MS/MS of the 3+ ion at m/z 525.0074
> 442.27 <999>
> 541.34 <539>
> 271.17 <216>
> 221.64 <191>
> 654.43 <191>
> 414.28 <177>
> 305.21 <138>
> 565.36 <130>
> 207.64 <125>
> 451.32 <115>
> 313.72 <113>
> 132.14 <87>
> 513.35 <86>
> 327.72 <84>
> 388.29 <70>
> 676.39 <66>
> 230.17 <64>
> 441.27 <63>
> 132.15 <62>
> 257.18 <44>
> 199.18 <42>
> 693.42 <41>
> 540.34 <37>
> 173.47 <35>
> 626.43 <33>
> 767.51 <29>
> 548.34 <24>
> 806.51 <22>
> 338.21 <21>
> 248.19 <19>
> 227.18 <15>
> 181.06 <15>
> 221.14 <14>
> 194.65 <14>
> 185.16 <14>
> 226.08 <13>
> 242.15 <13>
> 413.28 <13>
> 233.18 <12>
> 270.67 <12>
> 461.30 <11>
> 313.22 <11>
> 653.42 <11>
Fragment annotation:
m/z 199.18: internal II-CO
m/z 221.64: b1²⁺
m/z 227.18: internal II
m/z 242.15: internal LQ
m/z 271.17: b2²⁺
m/z 305.21: cleaved tag
m/z 327.72: b3²⁺
m/z 414.28: a1
m/z 442.27: b1
m/z 451.32: y1
m/z 513.35: a2
m/z 541.34: b2
m/z 548.34: y2-NH3
m/z 565.36: y2
m/z 626.43: a3
m/z 654.43: b3
m/z 676.39: y3-NH3
m/z 693.42: y3
m/z 767.51: b4
m/z 806.51: y4
Sequence: (itraq8)-HVIILQNK(itraq8) - very high
Modified residues: an iTRAQ 8-plex tag on the N-terminus and an iTRAQ 8-plex tag on K8; Elemental formula: C58[13C]14H125N19[15N]2O17; Theoretical neutral mass: 1571.9973 Da; Error: +2.0 ppm; Organism: Saccharomyces cerevisiae; Neutral mass: 1572.000 Da

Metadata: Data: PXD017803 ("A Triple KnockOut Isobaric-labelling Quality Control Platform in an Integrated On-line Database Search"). The sample was taken from Saccharomyces cerevisiae. Peptides were generated by digestion with trypsin. Fragmentation type: HCD.